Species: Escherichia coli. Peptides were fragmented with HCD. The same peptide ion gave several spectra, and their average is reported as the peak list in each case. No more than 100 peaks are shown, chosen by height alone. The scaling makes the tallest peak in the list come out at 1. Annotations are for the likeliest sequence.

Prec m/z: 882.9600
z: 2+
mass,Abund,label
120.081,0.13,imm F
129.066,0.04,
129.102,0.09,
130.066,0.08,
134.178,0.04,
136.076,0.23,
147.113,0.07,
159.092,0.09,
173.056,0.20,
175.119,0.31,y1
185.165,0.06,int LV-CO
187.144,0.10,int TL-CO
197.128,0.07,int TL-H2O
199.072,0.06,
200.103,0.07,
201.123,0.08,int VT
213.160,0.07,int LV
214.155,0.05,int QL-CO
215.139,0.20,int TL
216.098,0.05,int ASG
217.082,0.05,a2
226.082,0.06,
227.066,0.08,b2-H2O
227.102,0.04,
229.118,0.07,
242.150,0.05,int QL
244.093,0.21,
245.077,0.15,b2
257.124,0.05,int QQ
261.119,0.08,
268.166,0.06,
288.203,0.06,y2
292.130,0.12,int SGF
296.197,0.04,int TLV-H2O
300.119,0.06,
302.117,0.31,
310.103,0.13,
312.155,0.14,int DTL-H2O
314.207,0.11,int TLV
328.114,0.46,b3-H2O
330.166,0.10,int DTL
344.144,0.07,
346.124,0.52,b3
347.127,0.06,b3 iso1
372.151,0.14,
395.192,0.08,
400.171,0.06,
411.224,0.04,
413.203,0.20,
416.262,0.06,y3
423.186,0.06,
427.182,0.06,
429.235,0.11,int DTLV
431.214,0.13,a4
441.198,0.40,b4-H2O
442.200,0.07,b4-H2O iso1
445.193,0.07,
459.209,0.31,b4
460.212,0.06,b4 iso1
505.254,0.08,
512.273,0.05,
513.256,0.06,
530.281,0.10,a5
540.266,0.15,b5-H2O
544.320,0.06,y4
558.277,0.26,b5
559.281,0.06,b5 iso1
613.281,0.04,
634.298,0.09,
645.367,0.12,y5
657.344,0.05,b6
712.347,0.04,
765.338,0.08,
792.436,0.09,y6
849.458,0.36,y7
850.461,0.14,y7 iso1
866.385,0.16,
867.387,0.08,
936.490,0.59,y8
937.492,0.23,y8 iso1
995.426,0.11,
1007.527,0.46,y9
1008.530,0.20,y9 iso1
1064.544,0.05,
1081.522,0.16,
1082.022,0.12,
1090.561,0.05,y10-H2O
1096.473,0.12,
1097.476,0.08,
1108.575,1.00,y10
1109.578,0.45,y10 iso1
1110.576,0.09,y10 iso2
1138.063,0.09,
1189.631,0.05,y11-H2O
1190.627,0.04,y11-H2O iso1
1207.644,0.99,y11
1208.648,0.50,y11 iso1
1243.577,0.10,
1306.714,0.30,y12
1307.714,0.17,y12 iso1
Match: EDTLVVTASGFTQQLR
How sure: 0.99
Elemental formula: C76H125N21O27; Theoretical neutral mass: 1763.9054 Da; Bonds covered: 14 of 15; Order taken from the database: E1-D2